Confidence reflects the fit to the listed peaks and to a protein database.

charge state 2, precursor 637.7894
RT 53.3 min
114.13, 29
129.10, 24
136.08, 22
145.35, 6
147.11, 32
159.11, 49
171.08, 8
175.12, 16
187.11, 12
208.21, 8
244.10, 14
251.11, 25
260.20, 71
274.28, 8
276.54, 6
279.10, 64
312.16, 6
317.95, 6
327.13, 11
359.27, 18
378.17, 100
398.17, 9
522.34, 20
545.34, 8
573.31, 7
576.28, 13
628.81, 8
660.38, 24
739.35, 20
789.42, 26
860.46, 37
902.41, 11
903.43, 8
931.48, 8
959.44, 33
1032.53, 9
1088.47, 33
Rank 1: SVEGYYQESGR
Probability correct: 99%
Not ruled out: none in contention
Mods: none
Elemental formula: C54H79N15O21
Error: +5.3 ppm
Matched intensity: 26%
Bond coverage: 6 of 10
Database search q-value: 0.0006
Stretches of unproven order: S1-V2, Q7-G10
Peaks accounted for:
  175.12 y1
  576.28 y5
  739.35 y6
  902.41 y7
  959.44 y8
  1088.47 y9
  187.11 b2
  159.11 a2
  136.08 immonium Y

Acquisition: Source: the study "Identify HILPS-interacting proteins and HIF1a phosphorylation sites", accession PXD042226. Sampled organism(s): Homo sapiens. Sample conditions: material: RNA pull-down eluate; treatment: bait: biotinylated sense HILPS RNA. Digested with trypsin. Setup: Q Exactive, HCD.